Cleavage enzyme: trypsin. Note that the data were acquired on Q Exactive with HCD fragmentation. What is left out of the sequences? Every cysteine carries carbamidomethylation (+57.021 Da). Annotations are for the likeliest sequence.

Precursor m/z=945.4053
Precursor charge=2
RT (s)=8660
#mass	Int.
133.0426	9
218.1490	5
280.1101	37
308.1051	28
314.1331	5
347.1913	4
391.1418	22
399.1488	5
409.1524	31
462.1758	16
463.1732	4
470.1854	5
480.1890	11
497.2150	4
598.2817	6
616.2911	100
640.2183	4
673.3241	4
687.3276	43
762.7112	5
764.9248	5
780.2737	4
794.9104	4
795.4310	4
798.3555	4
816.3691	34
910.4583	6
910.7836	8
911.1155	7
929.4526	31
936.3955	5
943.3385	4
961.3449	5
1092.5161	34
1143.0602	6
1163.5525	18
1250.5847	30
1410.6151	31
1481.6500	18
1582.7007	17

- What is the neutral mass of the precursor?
  The neutral mass is 1888.796 Da, from (m/z − 1.00728) × 2.

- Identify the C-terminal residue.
  The residue is lysine (K).

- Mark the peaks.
  218.1490 y2 +AK | 347.1913 y3 +E | 616.2911 y6 +PGD | 687.3276 y7 +A | 816.3691 y8 +E | 929.4526 y9 +I | 1092.5161 y10 +Y | 1163.5525 y11 +A | 1250.5847 y12 +S | 1410.6151 y13 +C | 1481.6500 y14 +A | 1582.7007 y15 +T | 308.1051 b2 +CF | 409.1524 b3 +T | 480.1890 b4 +A | 640.2183 b5 +C | 961.3449 b8 +SAY | 598.2817 y6-H2O | 798.3555 y8-H2O | 391.1418 b3-H2O | 462.1758 b4-H2O | 780.2737 b7-H2O | 943.3385 b8-H2O | 133.0426 a1 | 280.1101 a2 | 936.3955 precursor-H2O²⁺ | 399.1488 internal PGDE | 470.1854 internal PGDEA

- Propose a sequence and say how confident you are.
  CFTACSAYIEAPGDEAK - 99%

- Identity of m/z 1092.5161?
  The peak at m/z 1092.5161 is y10: the last 10 residues (YIEAPGDEAK), charge 1+.